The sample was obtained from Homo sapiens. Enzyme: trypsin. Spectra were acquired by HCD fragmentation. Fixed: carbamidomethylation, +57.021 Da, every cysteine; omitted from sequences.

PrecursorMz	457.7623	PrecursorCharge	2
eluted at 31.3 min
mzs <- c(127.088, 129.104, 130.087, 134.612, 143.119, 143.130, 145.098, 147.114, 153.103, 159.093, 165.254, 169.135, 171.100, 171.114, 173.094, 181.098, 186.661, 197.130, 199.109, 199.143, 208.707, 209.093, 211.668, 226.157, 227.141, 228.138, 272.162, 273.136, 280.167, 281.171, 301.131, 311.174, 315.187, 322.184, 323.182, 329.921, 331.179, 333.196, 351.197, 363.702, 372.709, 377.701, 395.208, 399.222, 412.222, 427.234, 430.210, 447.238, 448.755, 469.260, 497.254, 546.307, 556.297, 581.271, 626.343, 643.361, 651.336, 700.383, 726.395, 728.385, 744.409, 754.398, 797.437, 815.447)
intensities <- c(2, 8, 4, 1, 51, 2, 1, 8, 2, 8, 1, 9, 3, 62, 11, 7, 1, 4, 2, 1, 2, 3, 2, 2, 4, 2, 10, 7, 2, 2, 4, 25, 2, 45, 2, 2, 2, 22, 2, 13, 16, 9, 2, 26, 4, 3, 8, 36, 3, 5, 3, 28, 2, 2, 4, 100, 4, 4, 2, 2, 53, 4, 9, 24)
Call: (+42.01)-KTPVNWK - 99%
Mods: acetylation on the N-terminus | Error: +8.6 ppm | Backbone bonds with an ion: 6 of 6 | Protein: Zinc finger protein 608 (ZNF608, Q9ULD9) | Position in protein: 1317-1323 | Protein's organism: Homo sapiens | Measured neutral mass: 913.510 Da | Residues the ladder does not order: none
Fragment matches:
y1-H2O+	129.104
y1-NH3+	130.087
a1+	143.119
y1+	147.114
imm W	159.093
internal PV-CO	169.135
b1+	171.114
internal TP-H2O	181.098
internal PV	197.130
internal TP	199.109
b2+	272.162
internal NW-CO	273.136
internal NW	301.131
internal PVN	311.174
y5++	322.184
y2+	333.196
y6-H2O++	363.702
y6++	372.709
internal TPVN	412.222
y3-NH3+	430.210
y3+	447.238
p-H2O++	448.755
internal PVNW	497.254
y4+	546.307
y5+	643.361
y6-H2O+	726.395
y6+	744.409